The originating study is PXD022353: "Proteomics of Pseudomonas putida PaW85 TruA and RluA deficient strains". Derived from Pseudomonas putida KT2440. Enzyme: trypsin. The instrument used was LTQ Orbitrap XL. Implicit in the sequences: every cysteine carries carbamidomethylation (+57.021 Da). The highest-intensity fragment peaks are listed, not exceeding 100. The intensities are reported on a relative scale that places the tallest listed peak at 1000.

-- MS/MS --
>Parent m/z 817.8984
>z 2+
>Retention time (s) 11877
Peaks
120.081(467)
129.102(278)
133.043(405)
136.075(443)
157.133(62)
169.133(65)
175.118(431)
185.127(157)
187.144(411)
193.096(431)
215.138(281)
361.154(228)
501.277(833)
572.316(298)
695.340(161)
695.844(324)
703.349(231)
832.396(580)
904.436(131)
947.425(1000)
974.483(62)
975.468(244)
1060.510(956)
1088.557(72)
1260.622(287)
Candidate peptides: {"TLCSLLDEMAPAASR": "confident"}
Modifications: only the fixed ones; Error: +1.1 ppm; Bond coverage: 9 of 14; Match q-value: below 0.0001; Taxon: Pseudomonas putida
Annotated peaks: 133.04 is Imm-C(cam), 175.12 is y1, 187.14 is a2, 215.14 is b2, 361.15 is int(LCS), 501.28 is y5, 572.32 is y6, 703.35 is y7, 832.40 is y8, 947.43 is y9, 1060.51 is y10, 1260.62 is y12